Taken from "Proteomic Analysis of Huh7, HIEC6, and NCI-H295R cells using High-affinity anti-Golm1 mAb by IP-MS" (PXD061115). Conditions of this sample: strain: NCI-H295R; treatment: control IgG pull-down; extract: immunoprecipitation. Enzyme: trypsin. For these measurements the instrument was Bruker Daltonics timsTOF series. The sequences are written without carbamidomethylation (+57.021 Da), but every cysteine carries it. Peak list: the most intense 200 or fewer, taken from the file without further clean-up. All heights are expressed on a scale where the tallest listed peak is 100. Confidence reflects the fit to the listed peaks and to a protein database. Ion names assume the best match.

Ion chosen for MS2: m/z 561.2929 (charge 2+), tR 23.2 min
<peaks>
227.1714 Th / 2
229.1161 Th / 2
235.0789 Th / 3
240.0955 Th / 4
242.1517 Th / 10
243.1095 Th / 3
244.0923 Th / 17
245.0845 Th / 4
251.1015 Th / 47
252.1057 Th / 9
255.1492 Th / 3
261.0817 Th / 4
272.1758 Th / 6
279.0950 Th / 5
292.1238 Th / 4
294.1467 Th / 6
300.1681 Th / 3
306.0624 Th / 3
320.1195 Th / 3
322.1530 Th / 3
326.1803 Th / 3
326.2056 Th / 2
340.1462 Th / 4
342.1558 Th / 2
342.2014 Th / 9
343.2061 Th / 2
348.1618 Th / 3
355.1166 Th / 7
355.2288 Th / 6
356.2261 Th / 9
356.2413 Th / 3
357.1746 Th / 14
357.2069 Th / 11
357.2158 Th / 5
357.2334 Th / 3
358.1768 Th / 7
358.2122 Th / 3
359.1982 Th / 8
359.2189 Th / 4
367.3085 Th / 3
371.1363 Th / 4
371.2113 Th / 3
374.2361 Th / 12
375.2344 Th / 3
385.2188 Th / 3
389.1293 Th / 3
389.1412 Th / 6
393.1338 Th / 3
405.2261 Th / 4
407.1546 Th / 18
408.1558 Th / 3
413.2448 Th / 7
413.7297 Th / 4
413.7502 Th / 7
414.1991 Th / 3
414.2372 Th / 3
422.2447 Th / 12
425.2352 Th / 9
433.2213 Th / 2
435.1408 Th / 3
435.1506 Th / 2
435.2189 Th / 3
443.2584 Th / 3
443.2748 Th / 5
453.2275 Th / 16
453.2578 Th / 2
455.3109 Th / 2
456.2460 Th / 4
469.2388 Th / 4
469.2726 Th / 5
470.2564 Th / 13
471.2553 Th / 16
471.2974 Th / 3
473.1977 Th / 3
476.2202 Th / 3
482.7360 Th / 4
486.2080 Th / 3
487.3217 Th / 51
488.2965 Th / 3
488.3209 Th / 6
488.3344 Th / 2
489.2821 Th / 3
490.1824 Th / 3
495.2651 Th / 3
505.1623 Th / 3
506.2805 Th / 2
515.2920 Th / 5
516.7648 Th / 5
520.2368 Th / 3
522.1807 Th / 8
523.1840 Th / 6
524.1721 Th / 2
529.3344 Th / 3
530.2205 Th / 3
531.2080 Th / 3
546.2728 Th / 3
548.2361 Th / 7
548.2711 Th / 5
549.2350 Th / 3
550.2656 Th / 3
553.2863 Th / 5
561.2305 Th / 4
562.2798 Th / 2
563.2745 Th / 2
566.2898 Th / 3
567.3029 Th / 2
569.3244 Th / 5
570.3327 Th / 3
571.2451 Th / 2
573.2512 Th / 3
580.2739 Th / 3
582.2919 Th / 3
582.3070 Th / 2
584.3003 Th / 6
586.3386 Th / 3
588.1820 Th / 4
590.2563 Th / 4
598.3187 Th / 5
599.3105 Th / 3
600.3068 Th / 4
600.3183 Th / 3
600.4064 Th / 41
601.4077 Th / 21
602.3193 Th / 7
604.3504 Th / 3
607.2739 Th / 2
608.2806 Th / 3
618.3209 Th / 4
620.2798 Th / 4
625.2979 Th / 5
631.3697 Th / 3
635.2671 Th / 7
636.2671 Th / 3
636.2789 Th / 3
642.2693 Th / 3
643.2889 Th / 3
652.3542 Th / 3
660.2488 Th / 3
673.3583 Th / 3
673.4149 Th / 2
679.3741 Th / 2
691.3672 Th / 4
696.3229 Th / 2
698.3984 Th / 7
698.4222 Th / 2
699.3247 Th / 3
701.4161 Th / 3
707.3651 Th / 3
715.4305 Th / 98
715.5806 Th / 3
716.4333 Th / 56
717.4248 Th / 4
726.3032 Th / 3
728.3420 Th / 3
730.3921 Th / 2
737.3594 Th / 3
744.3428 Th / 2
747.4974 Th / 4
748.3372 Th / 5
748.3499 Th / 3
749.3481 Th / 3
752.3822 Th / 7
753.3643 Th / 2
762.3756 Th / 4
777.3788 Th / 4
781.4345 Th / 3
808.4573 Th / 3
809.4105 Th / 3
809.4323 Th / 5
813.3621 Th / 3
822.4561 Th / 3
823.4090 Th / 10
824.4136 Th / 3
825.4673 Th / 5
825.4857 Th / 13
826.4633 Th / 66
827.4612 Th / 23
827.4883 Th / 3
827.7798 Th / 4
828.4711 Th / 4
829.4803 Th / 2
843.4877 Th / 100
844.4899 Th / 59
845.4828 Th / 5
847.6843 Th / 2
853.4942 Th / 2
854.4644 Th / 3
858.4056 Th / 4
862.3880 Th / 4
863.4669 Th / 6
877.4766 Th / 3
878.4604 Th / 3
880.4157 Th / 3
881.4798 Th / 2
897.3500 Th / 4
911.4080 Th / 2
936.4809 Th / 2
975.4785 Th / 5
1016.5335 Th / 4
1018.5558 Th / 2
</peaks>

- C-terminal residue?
  Lysine, i.e. K.

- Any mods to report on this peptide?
  No, none.

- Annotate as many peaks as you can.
  374.2361 y3+
487.3217 y4+
600.4064 y5+
715.4305 y6+
843.4877 y7+
422.2447 y7++
279.0950 b2+
407.1546 b3+
522.1807 b4+
635.2671 b5+
748.3372 b6+
975.4785 b8+
356.2261 y3-H2O+
357.2158 y3-NH3+
698.3984 y6-NH3+
825.4857 y7-H2O+
826.4633 y7-NH3+
413.2448 y7-H2O++
413.7297 y7-NH3++
495.2651 y8-NH3++
261.0817 b2-H2O+
389.1412 b3-H2O+
505.1623 b4-NH3+
858.4056 b7-H2O+
251.1015 a2+
229.1161 int DL
244.0923 int QD
342.2014 int DLL
357.1746 int QDL
470.2564 int QDLL
520.2368 int YQDL
252.1057 a2+ M+1
343.2061 int DLL M+1
408.1558 b3+ M+1
413.7502 y7-H2O++ M+1
488.3209 y4+ M+1
601.4077 y5+ M+1
636.2671 b5+ M+1
716.4333 y6+ M+1
827.4612 y7-NH3+ M+1
828.4711 y7-NH3+ M+2
829.4803 y7-NH3+ M+3
844.4899 y7+ M+1

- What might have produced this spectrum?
  1. DYQDLLQVK	99%

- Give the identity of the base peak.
  The ion y7+ accounts for m/z 843.4877: the last 7 residues (QDLLQVK), charge 1+.

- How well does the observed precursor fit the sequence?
  The computed m/z is 561.2955; the error is therefore -4.6 ppm.

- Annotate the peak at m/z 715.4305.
  mz=715.4305; ion=y6+; description=the last 6 residues (DLLQVK), charge 1+